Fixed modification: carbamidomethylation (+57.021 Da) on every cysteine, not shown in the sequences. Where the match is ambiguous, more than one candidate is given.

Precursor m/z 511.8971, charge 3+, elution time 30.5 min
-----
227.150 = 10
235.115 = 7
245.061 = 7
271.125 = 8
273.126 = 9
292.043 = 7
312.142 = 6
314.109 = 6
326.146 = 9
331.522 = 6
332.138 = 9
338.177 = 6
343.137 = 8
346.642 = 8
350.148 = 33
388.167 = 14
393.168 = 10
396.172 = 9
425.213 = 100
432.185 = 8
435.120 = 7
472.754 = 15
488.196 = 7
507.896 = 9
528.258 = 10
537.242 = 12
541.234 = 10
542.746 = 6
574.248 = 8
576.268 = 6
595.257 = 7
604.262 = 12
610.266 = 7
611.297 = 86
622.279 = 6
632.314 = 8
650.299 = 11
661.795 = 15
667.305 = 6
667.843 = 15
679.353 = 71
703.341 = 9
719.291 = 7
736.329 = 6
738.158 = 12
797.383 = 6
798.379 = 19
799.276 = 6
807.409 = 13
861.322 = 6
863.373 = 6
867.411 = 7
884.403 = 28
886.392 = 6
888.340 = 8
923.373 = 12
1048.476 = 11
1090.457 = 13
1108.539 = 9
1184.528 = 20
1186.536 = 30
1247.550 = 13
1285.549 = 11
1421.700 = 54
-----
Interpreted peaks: y2 (338.177); y3 (425.213); y4 (611.297); y5 (797.383); y6 (884.403); y8 (1184.528); b3 (350.148); b7 (923.373); b3-H2O (332.138); b6-H2O (719.291)
Call: DPHHYSWWSYR
Certainty: 0.99
Monoisotopic mass: 1532.6585 Da | Mass error: +7.1 ppm | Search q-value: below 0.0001 | From protein: Exodeoxyribonuclease-3 (SAMN05444388_10824, A0A1M5R792) | Location: 196-206

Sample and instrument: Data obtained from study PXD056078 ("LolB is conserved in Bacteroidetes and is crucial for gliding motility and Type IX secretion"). The sample under study is from Flavobacterium johnsoniae. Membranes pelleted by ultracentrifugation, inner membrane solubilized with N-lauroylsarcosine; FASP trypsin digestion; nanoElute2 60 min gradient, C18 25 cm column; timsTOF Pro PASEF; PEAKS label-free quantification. The digest was prepared with trypsin. Spectra were acquired on timsTOF Pro.